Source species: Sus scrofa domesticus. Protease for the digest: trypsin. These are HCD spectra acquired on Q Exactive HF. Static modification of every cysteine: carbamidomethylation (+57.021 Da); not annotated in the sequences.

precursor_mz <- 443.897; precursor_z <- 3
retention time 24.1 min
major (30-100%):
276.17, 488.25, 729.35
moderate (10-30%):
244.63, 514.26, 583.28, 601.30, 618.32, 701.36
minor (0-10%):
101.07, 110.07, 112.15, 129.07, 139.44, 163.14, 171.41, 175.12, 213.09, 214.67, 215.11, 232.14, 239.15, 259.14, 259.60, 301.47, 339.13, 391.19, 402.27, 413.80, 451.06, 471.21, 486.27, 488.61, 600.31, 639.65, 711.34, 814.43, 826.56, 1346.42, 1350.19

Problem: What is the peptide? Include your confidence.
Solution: VREESQLPDTR (99%)

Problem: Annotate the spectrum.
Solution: 175.12 -> y1, 276.17 -> y2, 391.19 -> y3, 488.25 -> y4, 244.63 -> y4++, 514.26 -> b4, 729.35 -> b6, 259.14 -> y2-NH3, 239.15 -> b2-NH3, 583.28 -> b5-H2O, 711.34 -> b6-H2O, 486.27 -> a4, 701.36 -> a6, 213.09 -> internal PD, 101.07 -> immonium Q

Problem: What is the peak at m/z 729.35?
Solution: The annotation at m/z 729.35 is b6, which stands for the first 6 residues (VREESQ), charge 1+.

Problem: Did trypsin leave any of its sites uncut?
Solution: Missed cleavage count: 1; located after R2.

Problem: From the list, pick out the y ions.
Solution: y1, y2, y3 and y4.